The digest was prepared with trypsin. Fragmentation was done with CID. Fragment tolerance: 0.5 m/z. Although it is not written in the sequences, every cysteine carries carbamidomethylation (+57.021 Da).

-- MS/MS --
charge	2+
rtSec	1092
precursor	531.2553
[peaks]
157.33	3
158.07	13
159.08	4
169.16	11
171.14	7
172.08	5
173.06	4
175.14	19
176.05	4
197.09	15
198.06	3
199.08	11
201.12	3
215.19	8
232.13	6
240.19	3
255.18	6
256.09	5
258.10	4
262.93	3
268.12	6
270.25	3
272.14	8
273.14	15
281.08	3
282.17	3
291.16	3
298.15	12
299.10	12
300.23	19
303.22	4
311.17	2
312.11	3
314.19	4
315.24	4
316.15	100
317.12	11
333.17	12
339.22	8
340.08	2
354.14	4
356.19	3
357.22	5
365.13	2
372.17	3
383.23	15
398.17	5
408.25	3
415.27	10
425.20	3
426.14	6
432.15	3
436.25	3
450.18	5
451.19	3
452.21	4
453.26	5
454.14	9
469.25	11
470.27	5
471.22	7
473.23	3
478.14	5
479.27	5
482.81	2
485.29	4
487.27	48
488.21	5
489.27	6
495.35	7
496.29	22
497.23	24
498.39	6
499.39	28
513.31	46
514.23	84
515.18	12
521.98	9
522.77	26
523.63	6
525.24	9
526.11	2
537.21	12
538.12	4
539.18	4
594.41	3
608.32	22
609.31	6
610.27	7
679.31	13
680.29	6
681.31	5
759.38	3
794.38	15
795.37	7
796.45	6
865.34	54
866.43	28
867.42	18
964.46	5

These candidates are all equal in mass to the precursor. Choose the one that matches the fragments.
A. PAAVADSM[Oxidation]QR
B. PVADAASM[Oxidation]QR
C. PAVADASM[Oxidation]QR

The answer is PVADAASM[Oxidation]QR, option B. b and y ion matches: 11 for A, 18 for B and 15 for C.

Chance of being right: 99%
Labelled peaks:
- y1, 175.14
- y2, 303.22
- y3, 450.18
- y4, 537.21
- y5, 608.32
- y6, 679.31
- y7, 794.38
- y8, 865.34
- y9, 964.46
- b2, 197.09
- b3, 268.12
- b4, 383.23
- b5, 454.14
- b6, 525.24
- b8, 759.38
- y1-NH3, 158.07
- b4-H2O, 365.13
- b5-H2O, 436.25
- a2, 169.16
- a3, 240.19
- b6 13C, 526.11
- y4 13C, 538.12
- y5 13C, 609.31
- y6 13C, 680.29
- y7 13C, 795.37
- y8 13C, 866.43